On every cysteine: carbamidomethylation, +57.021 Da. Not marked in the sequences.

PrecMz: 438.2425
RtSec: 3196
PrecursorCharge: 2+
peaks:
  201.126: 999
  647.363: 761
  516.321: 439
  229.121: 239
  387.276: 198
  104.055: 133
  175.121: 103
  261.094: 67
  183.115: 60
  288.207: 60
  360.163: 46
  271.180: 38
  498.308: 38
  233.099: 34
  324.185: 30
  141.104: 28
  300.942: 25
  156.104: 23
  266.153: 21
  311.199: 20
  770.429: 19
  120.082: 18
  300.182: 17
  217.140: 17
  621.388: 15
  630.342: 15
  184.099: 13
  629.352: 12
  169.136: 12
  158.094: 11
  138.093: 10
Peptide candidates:
1. DLMEVLR	0.99
Formula: C37H66N10O12S; Calculated monoisotopic mass: 874.4582 Da; Precursor mass error: +13.9 ppm; Explained intensity: 92%; Bonds covered: 5 of 6; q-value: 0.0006; Order not shown by the fragments: D1-L2
Labelled peaks: {"Imm-M": 104.055, "y1-NH3": 158.094, "y1": 175.121, "a2": 201.126, "b2": 229.121, "int(ME-CO)": 233.099, "int(ME)": 261.094, "y2-NH3": 271.180, "y2": 288.207, "y5^2": 324.185, "b3": 360.163, "y3": 387.276, "y4-H2O": 498.308, "y4": 516.321, "y5-H2O": 629.352, "y5-NH3": 630.342, "y5": 647.363}

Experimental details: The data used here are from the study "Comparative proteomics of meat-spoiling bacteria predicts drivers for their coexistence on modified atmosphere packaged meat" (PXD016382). Conditions of this sample: material: bacterial cells; medium: meat simulation medium; time: exponential growth phase. For digestion, trypsin was used. Fragment spectra were generated by HCD and measured on Q Exactive HF-X.